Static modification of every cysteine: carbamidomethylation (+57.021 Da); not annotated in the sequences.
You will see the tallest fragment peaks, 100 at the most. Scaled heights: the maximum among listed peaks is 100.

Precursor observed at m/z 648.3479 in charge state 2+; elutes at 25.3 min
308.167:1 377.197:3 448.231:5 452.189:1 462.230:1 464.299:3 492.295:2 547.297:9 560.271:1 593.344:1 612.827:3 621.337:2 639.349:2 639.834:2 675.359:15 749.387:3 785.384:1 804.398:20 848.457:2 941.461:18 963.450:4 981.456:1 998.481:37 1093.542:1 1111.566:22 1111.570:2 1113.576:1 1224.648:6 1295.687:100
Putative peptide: ALIGHEQVAAMR (0.99)
Modifications: none; Formula: C55H94N18O16S; Precursor error: -0.3 ppm; Share of listed intensity explained: 95%; Cleavages seen: 9 of 11; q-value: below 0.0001; Source protein: Methyltransferase (CCNA_01069, A0A0H3C8J9); Location: 305-316; Species: Caulobacter vibrioides; Observed mass: 1294.681 Da; Order taken from the database: A10-R12
Assignments:
y3 +AMR 377.197
y4 +A 448.231
y5 +V 547.297
y6 +Q 675.359
y7 +E 804.398
y8 +H 941.461
y9 +G 998.481
y10 +I 1111.566
y11 +L 1224.648
y11^2+ 612.827
b5 492.295
b6 +E 621.337
b7 +Q 749.387
b8 +V 848.457
y8-H2O^2+ 462.230
y9-NH3 981.456
y10-H2O 1093.542
a5 464.299
precursor-H2O^2+ 639.349
precursor-NH3^2+ 639.834
precursor 1295.687
int(GHEQ) 452.189

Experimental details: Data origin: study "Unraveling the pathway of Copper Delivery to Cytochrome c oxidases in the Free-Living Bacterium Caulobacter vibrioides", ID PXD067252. The sample analysed here came from Caulobacter vibrioides NA1000. Sample conditions: strain: NA1000; material: whole cells. The enzyme used for digestion was trypsin. Acquired on timsTOF Pro.